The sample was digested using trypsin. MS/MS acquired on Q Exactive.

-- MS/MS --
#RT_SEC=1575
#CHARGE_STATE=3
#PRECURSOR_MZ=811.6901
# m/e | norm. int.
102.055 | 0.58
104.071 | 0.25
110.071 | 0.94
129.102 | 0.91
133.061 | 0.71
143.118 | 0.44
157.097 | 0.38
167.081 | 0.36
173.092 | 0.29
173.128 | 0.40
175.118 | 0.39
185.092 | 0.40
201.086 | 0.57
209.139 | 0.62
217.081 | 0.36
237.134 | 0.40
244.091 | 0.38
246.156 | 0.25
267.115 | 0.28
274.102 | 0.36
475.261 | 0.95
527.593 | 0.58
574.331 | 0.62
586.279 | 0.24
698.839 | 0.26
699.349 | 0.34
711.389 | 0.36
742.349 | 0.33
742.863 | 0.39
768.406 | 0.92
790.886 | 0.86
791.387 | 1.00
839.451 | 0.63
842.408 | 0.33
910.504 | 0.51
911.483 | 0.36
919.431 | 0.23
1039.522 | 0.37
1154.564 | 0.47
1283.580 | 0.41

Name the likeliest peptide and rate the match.
  EEAGIGDT[Phospho]PSLEDEAAGHVTQAR: 0.98

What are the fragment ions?
y1	175.118
y2	246.156
y4	475.261
y5	574.331
y6	711.389
y7	768.406
y8	839.451
y10	1039.522
y11	1154.564
y12	1283.580
y13²⁺	698.839
y14²⁺	742.349
y15²⁺	790.886
a1	102.055
PS-CO internal	157.097
PS-H2O internal	167.081
EA-CO internal	173.092
PS internal	185.092
EA internal	201.086
HV-CO internal	209.139
HV internal	237.134
immonium H	110.071
y15²⁺ M+1	791.387

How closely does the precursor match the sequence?
That is an error of -0.3 ppm, since the calculated m/z is 811.6904.